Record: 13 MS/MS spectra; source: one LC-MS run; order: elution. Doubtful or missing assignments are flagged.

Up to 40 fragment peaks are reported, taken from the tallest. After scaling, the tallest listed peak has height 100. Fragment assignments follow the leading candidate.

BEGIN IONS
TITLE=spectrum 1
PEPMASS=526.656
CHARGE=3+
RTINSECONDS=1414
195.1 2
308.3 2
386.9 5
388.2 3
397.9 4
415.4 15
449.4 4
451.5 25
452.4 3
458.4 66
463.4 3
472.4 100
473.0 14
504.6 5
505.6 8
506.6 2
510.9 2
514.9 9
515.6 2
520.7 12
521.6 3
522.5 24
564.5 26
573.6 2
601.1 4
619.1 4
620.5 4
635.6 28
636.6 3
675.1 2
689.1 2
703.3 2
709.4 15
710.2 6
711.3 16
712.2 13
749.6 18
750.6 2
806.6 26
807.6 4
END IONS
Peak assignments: [(451.5, "y1 +K[+304.2071]"), (522.5, "y2 +A"), (635.6, "y3 +L"), (386.9, "y4++ +H"), (415.4, "y5++ +G"), (620.5, "b3 +[+304.2071]-TTL"), (749.6, "b4 +E"), (806.6, "b5 +G"), (472.4, "b6++ +H"), (564.5, "b8++ +LA"), (505.6, "y2-NH3"), (463.4, "b6-H2O++"), (452.4, "y1 M+1"), (506.6, "y2-NH3 M+1"), (636.6, "y3 M+1"), (750.6, "b4 M+1"), (807.6, "b5 M+1")]
Peptide candidates:
1. [+304.2071]-TTLEGHLAK[+304.2071]	99%
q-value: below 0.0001; Species: Homo sapiens

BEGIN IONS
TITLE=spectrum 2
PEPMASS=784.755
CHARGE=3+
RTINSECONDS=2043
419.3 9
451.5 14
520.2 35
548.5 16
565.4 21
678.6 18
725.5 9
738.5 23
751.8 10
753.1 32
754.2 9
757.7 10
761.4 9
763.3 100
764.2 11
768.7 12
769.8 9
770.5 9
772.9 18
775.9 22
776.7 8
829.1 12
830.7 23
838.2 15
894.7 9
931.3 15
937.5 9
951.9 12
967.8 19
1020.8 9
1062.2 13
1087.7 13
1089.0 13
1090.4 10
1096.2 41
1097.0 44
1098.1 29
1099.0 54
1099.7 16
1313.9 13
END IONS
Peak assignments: [(451.5, "y1 +K[+304.2071]"), (565.4, "y2 +N"), (678.6, "y3 +L"), (967.8, "y14++"), (419.3, "b1 +[+304.2071]-N"), (937.5, "b5"), (838.2, "b12++"), (894.7, "b13++ +L"), (951.9, "b14++ +N"), (548.5, "y2-NH3"), (829.1, "b12-H2O++")]
Peptide candidates:
1. [+304.2071]-NPEEYQGTLNSHLNK[+304.2071]	90%
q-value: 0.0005; Species: Homo sapiens

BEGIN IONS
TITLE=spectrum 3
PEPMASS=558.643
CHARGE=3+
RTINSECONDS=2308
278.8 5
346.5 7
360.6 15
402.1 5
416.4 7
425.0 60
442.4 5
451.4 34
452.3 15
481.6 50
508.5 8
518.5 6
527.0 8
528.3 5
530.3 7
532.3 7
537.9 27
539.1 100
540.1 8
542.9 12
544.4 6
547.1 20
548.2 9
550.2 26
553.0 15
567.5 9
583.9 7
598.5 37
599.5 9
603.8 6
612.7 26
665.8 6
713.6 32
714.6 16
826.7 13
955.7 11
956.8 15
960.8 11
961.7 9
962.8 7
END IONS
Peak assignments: [(451.4, "y1 +K[+304.2071]"), (598.5, "y2 +F"), (713.6, "y3 +D"), (826.7, "y4 +L"), (955.7, "y5 +E"), (442.4, "b1 +[+304.2071]-H"), (278.8, "b2++ +N"), (360.6, "b3++ +Y"), (425.0, "b4++ +E"), (481.6, "b5++ +L"), (539.1, "b6++ +D"), (612.7, "b7++ +F"), (553.0, "prec-H2O+++"), (599.5, "y2 M+1"), (714.6, "y3 M+1")]
Peptide candidates:
1. [+304.2071]-HNYELDFK[+304.2071]	99%
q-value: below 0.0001; Species: Homo sapiens

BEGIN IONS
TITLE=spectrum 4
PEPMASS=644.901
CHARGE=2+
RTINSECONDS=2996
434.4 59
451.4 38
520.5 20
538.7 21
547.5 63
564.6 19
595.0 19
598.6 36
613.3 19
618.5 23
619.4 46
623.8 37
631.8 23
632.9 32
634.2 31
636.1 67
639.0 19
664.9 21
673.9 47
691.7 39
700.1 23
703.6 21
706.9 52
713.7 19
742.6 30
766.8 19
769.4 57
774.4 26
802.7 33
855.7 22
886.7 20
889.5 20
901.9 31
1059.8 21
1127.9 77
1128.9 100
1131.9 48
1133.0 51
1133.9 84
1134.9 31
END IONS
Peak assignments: [(742.6, "y7"), (855.7, "y8 +I"), (434.4, "b1 +[+304.2071]-E"), (547.5, "b2 +I"), (703.6, "b4 +VG"), (802.7, "b5 +V"), (901.9, "b6 +V"), (618.5, "a3"), (636.1, "prec-H2O++")]
Peptide candidates:
1. [+304.2071]-EIVGVVNVR	98%
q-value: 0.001; Species: Homo sapiens

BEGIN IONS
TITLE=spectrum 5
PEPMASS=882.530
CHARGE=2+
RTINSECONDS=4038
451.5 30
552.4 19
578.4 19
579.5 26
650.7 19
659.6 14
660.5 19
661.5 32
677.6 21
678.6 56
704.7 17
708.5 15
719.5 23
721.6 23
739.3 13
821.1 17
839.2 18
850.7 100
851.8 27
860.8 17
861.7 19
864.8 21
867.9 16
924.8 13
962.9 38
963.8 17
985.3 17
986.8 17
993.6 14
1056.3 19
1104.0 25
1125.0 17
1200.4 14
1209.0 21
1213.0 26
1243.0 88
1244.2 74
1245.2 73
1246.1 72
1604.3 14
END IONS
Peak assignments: [(451.5, "y1 +K[+304.2071]"), (552.4, "y2 +T"), (1104.0, "y7"), (661.5, "b4"), (986.8, "b7 +PVE"), (1213.0, "b9 +LI")]
Peptide candidates:
1. [+304.2071]-GQGNPVELITK[+304.2071]	90%
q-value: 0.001; Species: Homo sapiens

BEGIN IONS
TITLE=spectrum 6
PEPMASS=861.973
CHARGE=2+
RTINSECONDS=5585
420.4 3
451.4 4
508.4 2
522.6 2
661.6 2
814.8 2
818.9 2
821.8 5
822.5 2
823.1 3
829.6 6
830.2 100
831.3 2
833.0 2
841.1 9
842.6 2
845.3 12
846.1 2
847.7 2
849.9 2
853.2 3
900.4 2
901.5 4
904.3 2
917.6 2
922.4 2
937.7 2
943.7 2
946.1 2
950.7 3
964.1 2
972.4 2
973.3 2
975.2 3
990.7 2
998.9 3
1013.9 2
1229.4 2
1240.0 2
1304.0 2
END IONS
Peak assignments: [(420.4, "b1 +[+304.2071]-D")]
Peptide candidates:
1. [+304.2071]-DLLM[+15.9949]NLGQEITR	50%

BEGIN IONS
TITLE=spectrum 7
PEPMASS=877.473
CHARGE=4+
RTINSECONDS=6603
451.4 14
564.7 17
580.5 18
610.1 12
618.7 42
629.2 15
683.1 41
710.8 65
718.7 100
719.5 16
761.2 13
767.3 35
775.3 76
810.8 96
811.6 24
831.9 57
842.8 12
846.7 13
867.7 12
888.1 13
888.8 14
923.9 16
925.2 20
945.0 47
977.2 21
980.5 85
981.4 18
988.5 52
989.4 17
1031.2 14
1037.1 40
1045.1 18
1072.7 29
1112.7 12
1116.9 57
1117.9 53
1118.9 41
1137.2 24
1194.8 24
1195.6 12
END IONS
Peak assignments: [(451.4, "y1 +K[+304.2071]"), (580.5, "y2 +E"), (564.7, "y4++ +K[+304.2071]D"), (629.2, "y5++ +E"), (888.1, "y9++"), (945.0, "y10++ +L"), (980.5, "y11++ +A"), (1037.1, "y12++ +I"), (618.7, "b7++"), (683.1, "b8++ +E"), (718.7, "b9++ +A"), (775.3, "b10++ +I"), (810.8, "b11++ +A"), (923.9, "b13++ +LL")]
Peptide candidates:
1. [+304.2071]-IYC[+57.0215]QNHDEAIALLEIYEK[+304.2071]DEK[+304.2071]	99%
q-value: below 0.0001; Species: Homo sapiens

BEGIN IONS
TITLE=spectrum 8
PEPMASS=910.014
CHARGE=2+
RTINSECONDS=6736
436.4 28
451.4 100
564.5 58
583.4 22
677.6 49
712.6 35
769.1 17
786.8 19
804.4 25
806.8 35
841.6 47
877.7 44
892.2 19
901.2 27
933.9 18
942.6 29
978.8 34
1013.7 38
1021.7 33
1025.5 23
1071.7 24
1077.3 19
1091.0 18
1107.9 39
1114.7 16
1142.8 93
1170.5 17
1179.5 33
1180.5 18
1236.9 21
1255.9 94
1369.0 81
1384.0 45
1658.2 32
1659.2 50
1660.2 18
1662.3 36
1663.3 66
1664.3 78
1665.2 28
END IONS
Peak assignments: [(451.4, "y1 +K[+304.2071]"), (564.5, "y2 +L"), (677.6, "y3 +L"), (806.8, "y4 +E"), (877.7, "y5 +A"), (978.8, "y6 +T"), (1107.9, "y7 +E"), (1236.9, "y8 +E"), (1384.0, "y9 +F"), (436.4, "b1 +[+304.2071]-M"), (583.4, "b2 +F"), (712.6, "b3 +E"), (841.6, "b4 +E"), (942.6, "b5 +T"), (1013.7, "b6 +A"), (1142.8, "b7 +E"), (1255.9, "b8 +L"), (1369.0, "b9 +L"), (1114.7, "a7"), (901.2, "prec-H2O++")]
Peptide candidates:
1. [+304.2071]-MFEETAELLK[+304.2071]	99%
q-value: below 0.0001; Species: Homo sapiens

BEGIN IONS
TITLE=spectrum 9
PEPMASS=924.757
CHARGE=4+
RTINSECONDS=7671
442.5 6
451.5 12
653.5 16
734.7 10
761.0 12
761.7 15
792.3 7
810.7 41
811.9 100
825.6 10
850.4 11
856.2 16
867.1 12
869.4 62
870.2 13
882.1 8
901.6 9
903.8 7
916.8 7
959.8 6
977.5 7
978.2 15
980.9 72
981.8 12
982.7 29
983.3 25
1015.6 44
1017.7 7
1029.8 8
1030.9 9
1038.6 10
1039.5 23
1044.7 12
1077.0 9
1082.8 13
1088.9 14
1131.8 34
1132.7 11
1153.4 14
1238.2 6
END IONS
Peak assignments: [(451.5, "y1 +K[+304.2071]"), (442.5, "y2++ +K[+304.2071]"), (734.7, "y8++"), (811.9, "y10++ +PG"), (869.4, "y11++ +D"), (982.7, "y13++ +NL"), (1039.5, "y14++ +L"), (1088.9, "y15++ +V"), (1153.4, "y16++ +E"), (856.2, "y18+++ +PY"), (1017.7, "b5"), (1131.8, "b6 +N"), (761.0, "b9++ +PYE"), (810.7, "b10++ +V"), (867.1, "b11++ +L"), (980.9, "b13++ +NL"), (916.8, "y12-H2O++"), (1132.7, "b6 M+1")]
Peptide candidates:
1. [+304.2071]-EYQEYNPYEVLNLDPGATVAEIK[+304.2071]K[+304.2071]	90%
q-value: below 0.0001; Species: Homo sapiens

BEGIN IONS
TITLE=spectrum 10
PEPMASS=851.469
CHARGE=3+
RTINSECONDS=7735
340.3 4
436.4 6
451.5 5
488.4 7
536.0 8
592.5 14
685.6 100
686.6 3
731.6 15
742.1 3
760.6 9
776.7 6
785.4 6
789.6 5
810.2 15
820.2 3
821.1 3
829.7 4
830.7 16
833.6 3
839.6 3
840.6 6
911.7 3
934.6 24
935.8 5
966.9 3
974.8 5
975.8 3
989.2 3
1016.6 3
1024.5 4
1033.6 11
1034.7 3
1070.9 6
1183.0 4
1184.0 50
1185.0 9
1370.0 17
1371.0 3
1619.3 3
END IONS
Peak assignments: [(488.4, "y4"), (934.6, "y8"), (1370.0, "y13"), (685.6, "y13++"), (742.1, "y14++ +I"), (911.7, "y17++ +PIE"), (731.6, "b4"), (1070.9, "b7 +PIE"), (1184.0, "b8 +I"), (592.5, "b8++"), (760.6, "b12++"), (1619.3, "b13 +V"), (810.2, "b13++"), (974.8, "b16-H2O++"), (1024.5, "b17-H2O++"), (1033.6, "y9 or b17++"), (935.8, "y8 M+1"), (1185.0, "b8 M+1"), (1371.0, "y13 M+1")]
Peptide candidates:
1. [+304.2071]-ESPIPIEIPPAAVPSYVPESR	90%
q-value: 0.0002; Species: Homo sapiens

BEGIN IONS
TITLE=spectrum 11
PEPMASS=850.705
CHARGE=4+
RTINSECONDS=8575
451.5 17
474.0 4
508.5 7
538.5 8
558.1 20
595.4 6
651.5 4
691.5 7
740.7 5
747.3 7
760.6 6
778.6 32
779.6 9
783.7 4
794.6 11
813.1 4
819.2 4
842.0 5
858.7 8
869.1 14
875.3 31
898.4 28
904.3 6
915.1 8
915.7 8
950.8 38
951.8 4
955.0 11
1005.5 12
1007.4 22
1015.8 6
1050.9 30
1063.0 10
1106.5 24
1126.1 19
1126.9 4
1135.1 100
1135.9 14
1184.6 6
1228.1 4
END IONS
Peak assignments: [(538.5, "y4"), (740.7, "y14++"), (898.4, "y17++ +SDL"), (955.0, "y18++ +L"), (1005.5, "y19++ +T"), (1063.0, "y20++ +D"), (1106.5, "y21++ +S"), (1184.6, "y23++ +VG"), (1228.1, "y24++ +S"), (819.2, "y24+++"), (875.3, "y26+++ +PA"), (691.5, "b4"), (778.6, "b5 +S"), (760.6, "b5-H2O"), (1015.8, "b8-H2O")]
Peptide candidates:
1. [+304.2071]-EGSLSPASVGSDTLSDLGISSLQDGLALHIR	90%
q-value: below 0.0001; Species: Homo sapiens

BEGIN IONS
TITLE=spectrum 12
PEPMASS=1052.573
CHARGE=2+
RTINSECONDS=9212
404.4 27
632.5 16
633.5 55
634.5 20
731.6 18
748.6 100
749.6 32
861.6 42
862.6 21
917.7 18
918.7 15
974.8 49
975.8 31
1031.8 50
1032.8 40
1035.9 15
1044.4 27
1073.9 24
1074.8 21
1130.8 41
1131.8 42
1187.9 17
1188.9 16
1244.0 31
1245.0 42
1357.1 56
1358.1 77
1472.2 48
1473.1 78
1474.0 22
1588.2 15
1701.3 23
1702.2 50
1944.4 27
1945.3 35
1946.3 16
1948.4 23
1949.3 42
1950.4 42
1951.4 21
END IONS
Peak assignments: [(632.5, "y5"), (917.7, "y7 +WV"), (1031.8, "y8 +N"), (1130.8, "y9 +V"), (1244.0, "y10 +I"), (1357.1, "y11 +I"), (1472.2, "y12 +D"), (1701.3, "y14 +ND"), (404.4, "b1 +[+304.2071]-V"), (633.5, "b3 +ND"), (748.6, "b4 +D"), (861.6, "b5 +I"), (974.8, "b6 +I"), (1073.9, "b7 +V"), (1187.9, "b8 +N"), (1473.1, "b10 +WV"), (731.6, "y6 or b4-NH3"), (634.5, "b3 M+1"), (749.6, "b4 M+1"), (862.6, "b5 M+1"), (975.8, "b6 M+1"), (1032.8, "y8 M+1"), (1074.8, "b7 M+1"), (1188.9, "b8 M+1"), (1474.0, "b10 M+1")]
Peptide candidates:
1. [+304.2071]-VNDDIIVNWVNETLR	99%
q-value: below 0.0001; Species: Homo sapiens

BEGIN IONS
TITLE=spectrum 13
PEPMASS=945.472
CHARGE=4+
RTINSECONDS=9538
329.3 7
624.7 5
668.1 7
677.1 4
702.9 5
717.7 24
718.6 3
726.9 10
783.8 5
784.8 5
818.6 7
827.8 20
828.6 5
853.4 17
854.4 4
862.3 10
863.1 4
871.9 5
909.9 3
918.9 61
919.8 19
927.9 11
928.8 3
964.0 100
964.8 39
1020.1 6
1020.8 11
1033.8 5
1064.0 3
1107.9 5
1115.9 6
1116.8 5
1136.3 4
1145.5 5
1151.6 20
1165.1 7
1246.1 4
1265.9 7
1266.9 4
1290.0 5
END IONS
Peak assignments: [(329.3, "y3 +PGR"), (818.6, "y8"), (1115.9, "y11 +PSL"), (1290.0, "y13 +SS"), (871.9, "y17++"), (964.0, "y19++ +PS"), (1064.0, "y21++ +SL"), (1165.1, "y23++ +DS"), (1033.8, "b6"), (1265.9, "b8 +TM"), (726.9, "b10++ +SV"), (827.8, "b12++ +DS"), (927.9, "b14++ +SL"), (1266.9, "b8 M+1")]
Peptide candidates:
1. [+304.2071]-WLNDAETMSVDSSLPSPNQLSSPSLGFDGLPGR	90%
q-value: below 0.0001; Species: Homo sapiens

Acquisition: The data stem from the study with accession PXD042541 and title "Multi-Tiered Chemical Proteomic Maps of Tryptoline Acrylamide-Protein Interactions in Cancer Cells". The analysed material came from Homo sapiens. The study maps protein targets of stereochemically defined, alkyne-tagged tryptoline acrylamide electrophiles (stereoprobes) in human cancer cells. It combines protein-directed and cysteine-directed activity-based protein profiling of compound-treated cells. Each run appears to combine several compound treatments in one multiplexed sample. Digestion enzyme: trypsin. Peptide fragmentation: CID. MS2 resolution: low (0.5 m/z tolerance).